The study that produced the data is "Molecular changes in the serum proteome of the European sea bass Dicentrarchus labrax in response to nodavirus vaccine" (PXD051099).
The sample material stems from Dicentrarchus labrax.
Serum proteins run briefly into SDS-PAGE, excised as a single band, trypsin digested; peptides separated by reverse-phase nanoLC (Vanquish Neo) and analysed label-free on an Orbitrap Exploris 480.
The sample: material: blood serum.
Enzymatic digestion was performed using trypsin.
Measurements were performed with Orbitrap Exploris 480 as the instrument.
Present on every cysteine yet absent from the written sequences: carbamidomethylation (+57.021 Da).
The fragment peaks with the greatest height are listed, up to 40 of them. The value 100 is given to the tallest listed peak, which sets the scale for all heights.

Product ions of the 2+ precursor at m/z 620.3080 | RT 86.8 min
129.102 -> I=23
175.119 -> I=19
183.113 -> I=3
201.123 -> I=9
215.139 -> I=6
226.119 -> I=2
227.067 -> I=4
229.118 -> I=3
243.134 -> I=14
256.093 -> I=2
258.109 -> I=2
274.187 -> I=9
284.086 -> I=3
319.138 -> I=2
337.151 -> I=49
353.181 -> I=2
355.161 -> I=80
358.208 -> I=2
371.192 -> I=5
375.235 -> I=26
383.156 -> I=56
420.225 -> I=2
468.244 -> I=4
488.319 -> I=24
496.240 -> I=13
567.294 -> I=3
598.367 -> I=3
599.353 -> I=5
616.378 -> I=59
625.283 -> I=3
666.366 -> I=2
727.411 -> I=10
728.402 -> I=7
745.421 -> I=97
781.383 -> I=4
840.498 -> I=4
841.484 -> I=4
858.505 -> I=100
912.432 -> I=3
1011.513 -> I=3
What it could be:
1. EVVMDVFSWK (prob. 0.90)
Modified residues: none
Molecular formula: C58H86N12O16S
Monoisotopic mass: 1238.6005 Da
Precursor mass error: +0.7 ppm
Matched intensity: 8%
Bonds covered: 6 of 9
Protein match: trypsin (cfd, A0A8C4IE20)
Organism: Dicentrarchus labrax
Stretches of unproven order: E1-V2, S8-K10
Explained peaks:
129.102 -> I=23 = y1-H2O
175.119 -> I=19 = unknown
183.113 -> I=3 = unknown
201.123 -> I=9 = a2
215.139 -> I=6 = unknown
226.119 -> I=2 = unknown
227.067 -> I=4 = unknown
229.118 -> I=3 = b2
243.134 -> I=14 = unknown
256.093 -> I=2 = unknown
258.109 -> I=2 = unknown
274.187 -> I=9 = unknown
284.086 -> I=3 = unknown
319.138 -> I=2 = unknown
337.151 -> I=49 = unknown
353.181 -> I=2 = unknown
355.161 -> I=80 = unknown
358.208 -> I=2 = unknown
371.192 -> I=5 = unknown
375.235 -> I=26 = unknown
383.156 -> I=56 = unknown
420.225 -> I=2 = y3
468.244 -> I=4 = unknown
488.319 -> I=24 = unknown
496.240 -> I=13 = unknown
567.294 -> I=3 = y4
598.367 -> I=3 = unknown
599.353 -> I=5 = unknown
616.378 -> I=59 = unknown
625.283 -> I=3 = unknown
666.366 -> I=2 = y5
727.411 -> I=10 = unknown
728.402 -> I=7 = unknown
745.421 -> I=97 = unknown
781.383 -> I=4 = y6
840.498 -> I=4 = unknown
841.484 -> I=4 = unknown
858.505 -> I=100 = unknown
912.432 -> I=3 = y7
1011.513 -> I=3 = y8